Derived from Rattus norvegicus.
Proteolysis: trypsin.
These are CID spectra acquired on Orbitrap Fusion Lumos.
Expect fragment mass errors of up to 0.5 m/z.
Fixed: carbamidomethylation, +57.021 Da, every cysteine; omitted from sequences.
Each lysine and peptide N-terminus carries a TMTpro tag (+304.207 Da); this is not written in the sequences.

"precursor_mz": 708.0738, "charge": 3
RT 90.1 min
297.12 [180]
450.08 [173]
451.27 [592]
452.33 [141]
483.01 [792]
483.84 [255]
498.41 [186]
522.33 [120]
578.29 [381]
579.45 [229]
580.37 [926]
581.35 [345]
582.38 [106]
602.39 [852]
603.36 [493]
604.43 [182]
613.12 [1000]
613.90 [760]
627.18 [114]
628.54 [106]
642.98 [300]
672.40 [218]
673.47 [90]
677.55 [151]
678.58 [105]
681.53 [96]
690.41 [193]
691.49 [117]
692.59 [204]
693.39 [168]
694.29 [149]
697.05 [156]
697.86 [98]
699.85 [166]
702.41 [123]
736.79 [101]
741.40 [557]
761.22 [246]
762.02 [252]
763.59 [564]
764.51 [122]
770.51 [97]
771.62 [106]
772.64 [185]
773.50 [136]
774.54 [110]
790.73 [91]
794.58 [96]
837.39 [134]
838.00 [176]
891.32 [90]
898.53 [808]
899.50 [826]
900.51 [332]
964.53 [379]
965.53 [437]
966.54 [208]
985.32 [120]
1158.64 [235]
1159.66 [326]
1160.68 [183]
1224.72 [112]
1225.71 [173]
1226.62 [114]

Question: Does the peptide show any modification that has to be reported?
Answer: Negative.

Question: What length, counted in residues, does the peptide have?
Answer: Its length is 14 residues.

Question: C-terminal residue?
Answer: K, that is, lysine.

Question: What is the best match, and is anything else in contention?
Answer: SPIPAQPYPSSLEK (prob. 99%)

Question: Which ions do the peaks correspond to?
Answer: y1 (451.27); y1 isotope (452.33); y6++ (483.01); b7++ (498.41); y2 (580.37); y2 isotope (581.35); b3 (602.39); y8++ (613.12); b9++ (628.54); y3 (693.39); y11++ (761.22); b5 (770.51); b6 (898.53); y6 (964.53); b8 (1158.64); y8 (1224.72)

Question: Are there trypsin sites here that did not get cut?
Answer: No missed sites.